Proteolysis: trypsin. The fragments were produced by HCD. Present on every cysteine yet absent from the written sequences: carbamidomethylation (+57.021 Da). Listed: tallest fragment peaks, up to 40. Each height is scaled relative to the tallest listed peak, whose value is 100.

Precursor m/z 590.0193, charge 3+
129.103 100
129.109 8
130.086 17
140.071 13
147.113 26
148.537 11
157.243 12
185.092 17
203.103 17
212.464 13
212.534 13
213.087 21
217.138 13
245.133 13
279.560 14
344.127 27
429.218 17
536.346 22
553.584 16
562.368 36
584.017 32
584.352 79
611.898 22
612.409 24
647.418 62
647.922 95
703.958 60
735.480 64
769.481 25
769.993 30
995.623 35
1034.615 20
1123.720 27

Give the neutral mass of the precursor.
1767.036 Da, where the mass equals 3 times (m/z − 1.00728).

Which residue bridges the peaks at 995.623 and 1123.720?
The difference is 128.097, which corresponds to lysine (K), residue mass 128.095.

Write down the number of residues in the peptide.
15 amino acid residues.

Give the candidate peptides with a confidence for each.
ETMLAVKFIAKYILK (confidence 99%)

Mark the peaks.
{"147.113": "y1", "536.346": "y4", "735.480": "y6", "995.623": "y8", "1123.720": "y9", "562.368": "y9²⁺", "611.898": "y10²⁺", "647.418": "y11²⁺", "703.958": "y12²⁺", "769.481": "y13²⁺", "129.103": "y1-H2O", "130.086": "y1-NH3", "213.087": "b2-H2O", "344.127": "b3-H2O", "203.103": "a2", "584.017": "precursor-H2O³⁺", "584.352": "precursor-NH3³⁺", "217.138": "internal ML-CO", "245.133": "internal ML", "647.922": "y11²⁺ M+1"}

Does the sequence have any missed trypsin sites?
The enzyme failed to cut after K7 and K11, giving a count of 2.

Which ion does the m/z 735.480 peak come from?
What appears at m/z 735.480 is y6, namely the last 6 residues (AKYILK), charge 1+.